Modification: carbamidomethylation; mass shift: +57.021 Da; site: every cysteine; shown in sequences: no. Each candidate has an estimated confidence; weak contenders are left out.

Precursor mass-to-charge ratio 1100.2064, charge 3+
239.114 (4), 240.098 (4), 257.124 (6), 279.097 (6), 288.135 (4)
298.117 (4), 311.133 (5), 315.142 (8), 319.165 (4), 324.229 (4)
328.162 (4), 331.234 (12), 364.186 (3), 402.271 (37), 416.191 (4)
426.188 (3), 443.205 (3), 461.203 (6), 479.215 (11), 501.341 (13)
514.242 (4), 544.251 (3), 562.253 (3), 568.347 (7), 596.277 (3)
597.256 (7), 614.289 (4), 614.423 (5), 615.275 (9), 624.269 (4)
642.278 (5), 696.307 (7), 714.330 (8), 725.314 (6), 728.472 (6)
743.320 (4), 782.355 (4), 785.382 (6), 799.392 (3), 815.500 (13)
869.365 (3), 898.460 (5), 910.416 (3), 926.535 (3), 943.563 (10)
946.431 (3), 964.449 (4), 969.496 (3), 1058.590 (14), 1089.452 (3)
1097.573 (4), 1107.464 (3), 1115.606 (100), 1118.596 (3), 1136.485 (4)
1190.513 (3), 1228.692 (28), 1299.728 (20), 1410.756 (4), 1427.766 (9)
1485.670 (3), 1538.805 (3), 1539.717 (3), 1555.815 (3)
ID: SLYDYTGSGYTFTTWQQAIGDQSNLVALAK
Probability correct: 99%
Alternatives: none
Modified residues: none
Molecular formula: C149H220N36O49
Bonds covered: 16 of 29
Assigned peaks:
239.114 (4) [unknown], 240.098 (4) [unknown], 257.124 (6) [internal-QQ], 279.097 (6) [internal-YD], 288.135 (4) [internal-TW]
298.117 (4) [unknown], 311.133 (5) [unknown], 315.142 (8) [unknown], 319.165 (4) [unknown], 324.229 (4) [unknown]
328.162 (4) [internal-QQA], 331.234 (12) [y3], 364.186 (3) [b3], 402.271 (37) [y4], 416.191 (4) [internal-TWQ]
426.188 (3) [unknown], 443.205 (3) [internal-WQQ], 461.203 (6) [b4-H2O], 479.215 (11) [b4], 501.341 (13) [y5]
514.242 (4) [internal-WQQA], 544.251 (3) [internal-TWQQ], 562.253 (3) [unknown], 568.347 (7) [unknown], 596.277 (3) [unknown]
597.256 (7) [unknown], 614.289 (4) [unknown], 614.423 (5) [y6], 615.275 (9) [unknown], 624.269 (4) [b5-H2O]
642.278 (5) [b5], 696.307 (7) [unknown], 714.330 (8) [unknown], 725.314 (6) [b6-H2O], 728.472 (6) [y7]
743.320 (4) [b6], 782.355 (4) [unknown], 785.382 (6) [unknown], 799.392 (3) [unknown], 815.500 (13) [y8]
869.365 (3) [b8-H2O], 898.460 (5) [unknown], 910.416 (3) [unknown], 926.535 (3) [y9-NH3], 943.563 (10) [y9]
946.431 (3) [unknown], 964.449 (4) [unknown], 969.496 (3) [unknown], 1058.590 (14) [y10], 1089.452 (3) [b10-H2O]
1097.573 (4) [unknown], 1107.464 (3) [b10], 1115.606 (100) [y11], 1118.596 (3) [unknown], 1136.485 (4) [unknown]
1190.513 (3) [b11-H2O], 1228.692 (28) [y12], 1299.728 (20) [y13], 1410.756 (4) [y14-NH3], 1427.766 (9) [unknown]
1485.670 (3) [unknown], 1538.805 (3) [y15-NH3], 1539.717 (3) [unknown], 1555.815 (3) [unknown]

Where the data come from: The material is from Verticillium dahliae JR2. The sample: strain: JR2; material: mycelium; medium: potato dextrose medium; time: 5 days growth; extract: GFP-Trap pull-down eluate. Peptides were generated by digestion with trypsin. MS instrument: Q Exactive HF. Note that fragments of known charge are reported as if singly charged.